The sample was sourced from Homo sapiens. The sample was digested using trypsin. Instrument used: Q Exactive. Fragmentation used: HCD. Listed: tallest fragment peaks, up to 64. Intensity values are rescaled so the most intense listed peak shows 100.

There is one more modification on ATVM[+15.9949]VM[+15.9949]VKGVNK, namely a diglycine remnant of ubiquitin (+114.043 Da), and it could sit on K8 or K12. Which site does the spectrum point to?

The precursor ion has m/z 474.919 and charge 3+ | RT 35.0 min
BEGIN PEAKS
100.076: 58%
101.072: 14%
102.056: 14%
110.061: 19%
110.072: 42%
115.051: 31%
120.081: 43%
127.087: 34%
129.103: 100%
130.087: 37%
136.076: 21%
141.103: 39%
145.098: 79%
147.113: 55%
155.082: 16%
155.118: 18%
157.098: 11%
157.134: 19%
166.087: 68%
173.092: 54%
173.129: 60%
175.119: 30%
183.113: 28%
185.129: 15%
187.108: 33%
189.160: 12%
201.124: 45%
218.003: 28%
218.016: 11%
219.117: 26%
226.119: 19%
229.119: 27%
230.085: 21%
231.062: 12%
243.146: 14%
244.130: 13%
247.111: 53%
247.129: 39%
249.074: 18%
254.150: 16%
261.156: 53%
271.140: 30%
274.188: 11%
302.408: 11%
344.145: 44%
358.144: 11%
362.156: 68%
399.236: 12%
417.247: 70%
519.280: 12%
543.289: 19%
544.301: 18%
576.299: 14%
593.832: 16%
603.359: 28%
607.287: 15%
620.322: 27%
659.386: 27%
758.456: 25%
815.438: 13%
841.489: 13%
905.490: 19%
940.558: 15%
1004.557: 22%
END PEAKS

The site is K8: ATVM[+15.9949]VM[+15.9949]VK[+114.0429]GVNK. Putting the modification on K8 matches y1 at 147.113 and y4 at 417.247; putting it on K12 does not.

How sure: near certain, 99%
Fragment ions:
y1-H2O 129.103
y1-NH3 130.087
a2 145.098
y1 147.113
b2-H2O 155.082
b2 173.092
y2-H2O 243.146
y2-NH3 244.130
b3-H2O 254.150
y2 261.156
int GVN 271.140
y4-H2O 399.236
y4 417.247
y9-CH4SO++ 544.301
y9++ 576.299
y5 659.386
y6 758.456
y7-CH4SO 841.489
y7 905.490
y8-CH4SO 940.558
y8 1004.557